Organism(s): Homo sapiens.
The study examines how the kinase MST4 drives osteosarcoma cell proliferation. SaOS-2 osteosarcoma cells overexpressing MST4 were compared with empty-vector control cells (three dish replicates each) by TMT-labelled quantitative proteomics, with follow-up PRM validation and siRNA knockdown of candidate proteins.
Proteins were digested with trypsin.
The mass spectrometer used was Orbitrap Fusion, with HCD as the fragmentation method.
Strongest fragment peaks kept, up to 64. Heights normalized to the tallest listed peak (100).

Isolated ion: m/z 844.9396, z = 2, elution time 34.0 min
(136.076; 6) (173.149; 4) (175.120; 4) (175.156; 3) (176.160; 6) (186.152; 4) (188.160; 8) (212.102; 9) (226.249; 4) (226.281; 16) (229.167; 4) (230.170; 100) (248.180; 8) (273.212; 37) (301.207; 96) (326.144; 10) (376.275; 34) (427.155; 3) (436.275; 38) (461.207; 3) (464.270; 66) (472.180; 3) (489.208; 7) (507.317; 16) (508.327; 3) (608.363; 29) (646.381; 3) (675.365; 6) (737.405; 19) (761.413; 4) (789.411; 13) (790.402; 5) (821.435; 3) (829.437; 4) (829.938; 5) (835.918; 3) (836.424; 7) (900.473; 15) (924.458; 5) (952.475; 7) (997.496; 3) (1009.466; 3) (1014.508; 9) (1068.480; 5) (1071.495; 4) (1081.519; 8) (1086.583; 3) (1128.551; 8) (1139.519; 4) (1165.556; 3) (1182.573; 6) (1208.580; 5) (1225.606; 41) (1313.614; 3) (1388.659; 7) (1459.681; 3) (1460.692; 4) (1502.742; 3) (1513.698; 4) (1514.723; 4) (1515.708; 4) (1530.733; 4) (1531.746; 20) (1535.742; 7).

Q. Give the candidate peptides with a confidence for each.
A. [TMT6plex]-AYPNNYETMK[TMT6plex]
Match probability: 99%

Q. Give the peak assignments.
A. 376.28 -> y(1) | 507.32 -> y(2) | 608.36 -> y(3) | 737.41 -> y(4) | 900.47 -> y(5) | 1014.51 -> y(6) | 1128.55 -> y(7) | 1225.61 -> y(8) | 1388.66 -> y(9) | 301.21 -> b(1) | 464.27 -> b(2) | 675.37 -> b(4) | 789.41 -> b(5) | 952.48 -> b(6) | 1081.52 -> b(7) | 1182.57 -> b(8) | 1313.61 -> b(9) | 997.50 -> y(6)-NH3 | 1208.58 -> y(8)-NH3 | 1165.56 -> b(8)-NH3 | 273.21 -> a(1) | 436.28 -> a(2) | 761.41 -> a(5) | 835.92 -> prec-H2O++ | 836.42 -> prec-NH3++ | 212.10 -> int(PN) | 326.14 -> int(PNN) | 489.21 -> int(YPNN) | 136.08 -> imm. Y | 230.17 -> intact tag

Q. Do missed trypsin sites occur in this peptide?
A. No site was missed.

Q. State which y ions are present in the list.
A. y1, y2, y3, y4, y5, y6, y7, y8 and y9.

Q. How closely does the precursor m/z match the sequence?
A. Compared with the calculated m/z (844.9395), the error amounts to +0.1 ppm.

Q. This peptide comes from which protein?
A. RNA polymerase-associated protein CTR9 homolog (CTR9, Q6PD62), residues 370 to 379.